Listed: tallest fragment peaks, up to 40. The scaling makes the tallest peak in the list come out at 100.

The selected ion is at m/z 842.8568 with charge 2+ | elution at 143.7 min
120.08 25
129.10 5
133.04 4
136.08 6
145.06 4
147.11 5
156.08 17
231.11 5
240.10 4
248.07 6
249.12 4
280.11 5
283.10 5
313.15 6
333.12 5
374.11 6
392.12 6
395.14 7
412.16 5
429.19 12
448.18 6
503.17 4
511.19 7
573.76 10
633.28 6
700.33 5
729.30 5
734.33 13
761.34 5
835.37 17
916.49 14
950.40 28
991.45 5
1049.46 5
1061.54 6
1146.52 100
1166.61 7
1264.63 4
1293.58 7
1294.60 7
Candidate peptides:
  GSSC[Carbamidomethyl]FPVDTTGFC[Carbamidomethyl]LH 0.99
Mods: carbamidomethylation on C4 and carbamidomethylation on C13; From protein: Beta-adducin (ADD2, P35612); Residues: 198-212; Precursor neutral mass: 1683.699 Da; Residues the ladder does not order: G1-S2, S3-C4, G11-F12, C13-L14
Annotation: Imm-F at 120.08; Imm-C(cam) at 133.04; b2+ at 145.06; y1+ at 156.08; internal-SC[Carbamidomethyl] at 248.07; b4-H2O+ at 374.11; b4+ at 392.12; internal-SC[Carbamidomethyl]F at 395.14; y3+ at 429.19; y10++ at 573.76; y5+ at 633.28; y6+ at 734.33; y7+ at 835.37; y8+ at 950.40; y9+ at 1049.46; y10+ at 1146.52; y11+ at 1293.58

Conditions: Sample: Homo sapiens. Sample details: strain: K562; treatment: none (nuclear proteome); extract: nuclear extract, FASP digest; method: label-free, SAX fractionation; fraction: SAX pH 6. Fragmentation method: HCD.